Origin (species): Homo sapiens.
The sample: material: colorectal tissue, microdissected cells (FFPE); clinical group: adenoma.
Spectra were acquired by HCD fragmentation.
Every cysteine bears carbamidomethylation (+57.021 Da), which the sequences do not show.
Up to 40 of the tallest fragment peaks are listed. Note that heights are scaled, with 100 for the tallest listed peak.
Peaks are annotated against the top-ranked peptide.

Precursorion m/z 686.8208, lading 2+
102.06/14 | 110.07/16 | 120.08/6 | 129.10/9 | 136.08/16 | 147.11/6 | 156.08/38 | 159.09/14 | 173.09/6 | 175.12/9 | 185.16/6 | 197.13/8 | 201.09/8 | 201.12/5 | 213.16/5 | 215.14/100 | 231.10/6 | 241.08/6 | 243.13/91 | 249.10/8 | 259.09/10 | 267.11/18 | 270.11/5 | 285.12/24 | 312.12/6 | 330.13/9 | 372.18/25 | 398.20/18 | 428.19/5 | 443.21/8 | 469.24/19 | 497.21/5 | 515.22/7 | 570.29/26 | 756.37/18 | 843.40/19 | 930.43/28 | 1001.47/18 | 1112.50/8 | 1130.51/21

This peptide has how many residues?
Its length is 12 residues.

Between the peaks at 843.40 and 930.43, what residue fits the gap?
The spacing of 87.03 matches serine (S), whose residue mass is 87.03.

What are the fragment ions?
102.06 = Imm-E, 110.07 = Imm-H, 156.08 = y1, 159.09 = Imm-W, 173.09 = internal TA, 201.09 = internal EA, 215.14 = a2, 231.10 = internal EE-CO, 241.08 = internal EE-H2O, 243.13 = b2, 259.09 = internal EE, 267.11 = y2-H2O, 285.12 = y2, 312.12 = internal EEA-H2O, 330.13 = internal EEA, 372.18 = b3, 398.20 = y3, 443.21 = b4, 469.24 = y4, 570.29 = y5, 756.37 = y6, 843.40 = y7, 930.43 = y8, 1001.47 = y9, 1112.50 = y10-H2O, 1130.51 = y10

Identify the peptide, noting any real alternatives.
- LEEASSWTAIEH	secure, 99%